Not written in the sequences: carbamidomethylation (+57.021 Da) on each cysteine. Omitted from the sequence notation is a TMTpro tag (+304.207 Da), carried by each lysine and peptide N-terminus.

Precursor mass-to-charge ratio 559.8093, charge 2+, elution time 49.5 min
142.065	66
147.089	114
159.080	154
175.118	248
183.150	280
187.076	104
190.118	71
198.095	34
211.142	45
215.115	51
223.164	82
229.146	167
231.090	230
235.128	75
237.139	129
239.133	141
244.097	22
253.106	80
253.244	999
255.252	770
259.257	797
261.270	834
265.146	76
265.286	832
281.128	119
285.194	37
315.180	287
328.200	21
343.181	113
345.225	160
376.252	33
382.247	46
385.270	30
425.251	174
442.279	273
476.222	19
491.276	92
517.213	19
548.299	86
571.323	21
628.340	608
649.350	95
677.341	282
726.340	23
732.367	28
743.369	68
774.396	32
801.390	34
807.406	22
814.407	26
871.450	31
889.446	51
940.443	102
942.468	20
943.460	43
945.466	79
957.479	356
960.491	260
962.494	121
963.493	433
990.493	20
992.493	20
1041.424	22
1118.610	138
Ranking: {"ADGEPLGR": 0.99}
Theoretical neutral mass: 1117.6052 Da | Matched intensity: 22% | Bond coverage: 6 of 7 | Cleavage: one end was not made by the enzyme | Residues the ladder does not order: L6-G7
Labelled peaks: 628.340 y6, 677.341 b4, 442.279 y4, 175.118 y1, 425.251 y4-NH3, 345.225 y3, 1118.610 precursor, 649.350 a4, 491.276 b2, 548.299 b3, 743.369 y7, 215.115 y2-NH3, 376.252 b1, 774.396 b5, 726.340 y7-NH3, 571.323 y5, 328.200 y3-NH3

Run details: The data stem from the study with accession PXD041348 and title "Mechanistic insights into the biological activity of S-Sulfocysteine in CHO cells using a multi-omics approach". The origin of the sample is Cricetulus griseus. Sample conditions: run type: fraction series; strain: CHO-K1 GS; material: cells; extract: tryptic peptides, high pH reversed-phase fraction; fraction: fraction 1. The digest was prepared with trypsin. Instrument used: timsTOF Pro.